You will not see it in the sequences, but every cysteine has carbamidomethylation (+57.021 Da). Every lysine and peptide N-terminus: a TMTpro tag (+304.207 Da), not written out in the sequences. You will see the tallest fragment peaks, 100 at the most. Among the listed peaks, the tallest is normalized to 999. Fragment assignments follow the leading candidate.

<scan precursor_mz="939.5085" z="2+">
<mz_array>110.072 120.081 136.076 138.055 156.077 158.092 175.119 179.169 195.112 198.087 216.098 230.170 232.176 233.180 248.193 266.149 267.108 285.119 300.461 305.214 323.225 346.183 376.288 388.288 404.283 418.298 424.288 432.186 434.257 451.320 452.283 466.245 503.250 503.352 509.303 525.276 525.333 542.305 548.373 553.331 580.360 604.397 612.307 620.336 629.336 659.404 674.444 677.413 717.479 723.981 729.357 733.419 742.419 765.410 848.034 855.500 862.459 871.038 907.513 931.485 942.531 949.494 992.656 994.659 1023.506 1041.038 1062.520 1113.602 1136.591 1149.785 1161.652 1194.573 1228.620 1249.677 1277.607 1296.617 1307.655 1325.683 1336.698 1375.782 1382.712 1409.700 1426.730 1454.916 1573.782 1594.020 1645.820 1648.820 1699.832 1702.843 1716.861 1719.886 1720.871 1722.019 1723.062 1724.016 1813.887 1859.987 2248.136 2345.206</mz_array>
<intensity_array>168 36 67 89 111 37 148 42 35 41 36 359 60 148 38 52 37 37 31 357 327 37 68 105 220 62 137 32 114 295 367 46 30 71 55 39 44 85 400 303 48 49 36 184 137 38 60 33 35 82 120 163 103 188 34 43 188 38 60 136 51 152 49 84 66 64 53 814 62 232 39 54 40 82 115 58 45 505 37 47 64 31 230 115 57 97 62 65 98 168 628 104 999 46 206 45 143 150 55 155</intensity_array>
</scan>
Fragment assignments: 120.081 Imm-F, 158.092 y_1-NH3, 175.119 y_1, 305.214 whole tag, 346.183 y_3, 424.288 a_1, 452.283 b_1, 525.276 y_5-NH3, 525.333 a_2, 542.305 y_5, 553.331 b_2, 612.307 y_6-NH3, 629.336 y_6, 742.419 y_7, 765.410 b_4, 855.500 y_8, 942.531 y_9, 1023.506 b_7, 1113.602 y_11, 1136.591 b_8, 1228.620 y_12, 1249.677 b_9, 1325.683 y_13, 1336.698 b_10, 1409.700 y_14-NH3, 1426.730 y_14
Sequence: FTPDGNSLISPVGNR
Estimated probability: 99%
Modifications: only the fixed ones
Calculated monoisotopic mass: 1876.9968 Da
Error: +3.0 ppm
Matched intensity: 32%
Backbone bonds with an ion: 11 of 14
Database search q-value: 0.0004
Protein: Periodic tryptophan protein 2 homolog (PWP2, A0A9F2Q410)
Residues: 22-36
Order not fixed by the main ion series: G5-N6, P11-V12, G13-N14

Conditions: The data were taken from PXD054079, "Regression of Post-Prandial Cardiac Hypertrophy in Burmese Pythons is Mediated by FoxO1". Sample species: Python bivittatus. The study asks how post-prandial cardiac hypertrophy in Burmese pythons regresses during fasting after a meal. Python ventricular tissue from several feeding timepoints (2 pythons per timepoint, 2 preparations per ventricle) was profiled by TMT-based proteomics alongside transcriptomics, and FoxO1 function was tested in cultured cardiomyocytes treated with post-fed python plasma. Recorded for this sample: material: heart ventricle tissue; mixed: pooled feeding timepoints (TMT multiplex). Peptides were produced with trypsin as the protease. Instrument | Q Exactive HF-X. Note that fragments of known charge are reported as if singly charged.